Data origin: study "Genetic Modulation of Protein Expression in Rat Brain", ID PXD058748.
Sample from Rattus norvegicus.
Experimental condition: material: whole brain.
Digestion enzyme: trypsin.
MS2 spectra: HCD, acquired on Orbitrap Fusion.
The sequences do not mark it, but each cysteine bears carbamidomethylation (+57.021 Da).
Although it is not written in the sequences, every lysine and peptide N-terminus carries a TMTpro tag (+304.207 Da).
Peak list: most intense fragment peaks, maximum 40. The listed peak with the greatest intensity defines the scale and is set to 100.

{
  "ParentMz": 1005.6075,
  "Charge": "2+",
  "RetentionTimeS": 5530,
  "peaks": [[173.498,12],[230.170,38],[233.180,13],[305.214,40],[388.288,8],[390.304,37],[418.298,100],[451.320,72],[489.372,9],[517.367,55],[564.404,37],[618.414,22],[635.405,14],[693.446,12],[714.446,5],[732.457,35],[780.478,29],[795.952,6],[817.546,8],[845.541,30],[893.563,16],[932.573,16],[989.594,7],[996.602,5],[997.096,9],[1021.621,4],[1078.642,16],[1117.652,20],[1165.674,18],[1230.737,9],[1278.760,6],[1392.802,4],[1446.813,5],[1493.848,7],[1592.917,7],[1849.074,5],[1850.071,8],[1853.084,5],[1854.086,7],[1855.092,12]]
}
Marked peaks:
451.320 → y1
564.404 → y2
693.446 → y3
780.478 → y4
893.563 → y5
1021.621 → y6
1078.642 → y7
1165.674 → y8
1278.760 → y9
1392.802 → y10
1493.848 → y11
1592.917 → y12
418.298 → b1
517.367 → b2
618.414 → b3
732.457 → b4
845.541 → b5
932.573 → b6
989.594 → b7
1117.652 → b8
1230.737 → b9
1446.813 → b11
714.446 → b4-H2O
390.304 → a1
489.372 → a2
817.546 → a5
996.602 → precursor-H2O++
997.096 → precursor-NH3++
305.214 → tag ion
Likeliest peptide: LVTNLSGQLSELK
Est. probability: 0.99
Modifications: only the fixed ones
Elemental formula: C77[13C]14H158N18[15N]4O27
Calculated mass: 2009.2018 Da
Intensity explained: 83%
Cleavages seen: 12 of 12
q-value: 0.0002
Protein: Inositol 1,4,5-trisphosphate-gated calcium channel ITPR1 (Itpr1, P29994)
Residues: 2708-2720
Organism: Rattus norvegicus
Neutral mass: 2009.200 Da